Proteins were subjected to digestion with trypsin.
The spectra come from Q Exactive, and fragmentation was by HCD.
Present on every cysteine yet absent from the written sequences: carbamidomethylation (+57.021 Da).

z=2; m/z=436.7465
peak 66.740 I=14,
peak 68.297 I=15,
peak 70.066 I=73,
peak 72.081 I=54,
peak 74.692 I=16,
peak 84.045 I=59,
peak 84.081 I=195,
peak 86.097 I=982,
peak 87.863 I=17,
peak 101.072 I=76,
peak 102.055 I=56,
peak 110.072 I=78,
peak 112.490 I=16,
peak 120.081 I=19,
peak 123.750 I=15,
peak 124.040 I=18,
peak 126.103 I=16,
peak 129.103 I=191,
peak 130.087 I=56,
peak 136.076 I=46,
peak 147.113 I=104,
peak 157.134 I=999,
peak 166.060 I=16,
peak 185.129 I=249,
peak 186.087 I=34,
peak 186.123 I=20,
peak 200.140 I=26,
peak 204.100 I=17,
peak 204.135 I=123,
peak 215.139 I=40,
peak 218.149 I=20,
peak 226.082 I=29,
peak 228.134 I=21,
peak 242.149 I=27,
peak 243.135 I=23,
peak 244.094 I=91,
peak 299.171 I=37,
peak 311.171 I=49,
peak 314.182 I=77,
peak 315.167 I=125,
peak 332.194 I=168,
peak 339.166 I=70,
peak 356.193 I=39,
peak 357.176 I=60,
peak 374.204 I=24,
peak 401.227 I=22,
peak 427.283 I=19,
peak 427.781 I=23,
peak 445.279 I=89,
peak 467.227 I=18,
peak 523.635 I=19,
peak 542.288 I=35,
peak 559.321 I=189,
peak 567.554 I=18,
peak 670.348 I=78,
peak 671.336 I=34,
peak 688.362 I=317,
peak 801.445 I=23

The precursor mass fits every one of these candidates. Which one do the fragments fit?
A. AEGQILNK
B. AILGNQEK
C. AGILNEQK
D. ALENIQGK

D, peptide ALENIQGK.

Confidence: 99%
Marked peaks:
y1 147.113
y2 204.135
y3 332.194
y4 445.279
y5 559.321
y6 688.362
y7 801.445
y7^2 401.227
b2 185.129
y1-H2O 129.103
y1-NH3 130.087
y2-H2O 186.123
y3-H2O 314.182
y3-NH3 315.167
y5-NH3 542.288
y6-H2O 670.348
y6-NH3 671.336
a2 157.134
internal QG 186.087
internal NI-CO 200.140
internal LE-CO 215.139
internal EN-H2O 226.082
internal NI 228.134
internal IQ 242.149
internal LE 243.135
internal EN 244.094
internal IQG 299.171
internal LEN-H2O 339.166
internal NIQ 356.193
internal LEN 357.176
immonium E-H2O 84.045
immonium K-NH3 84.081
immonium L/I 86.097
immonium Q 101.072
immonium E 102.055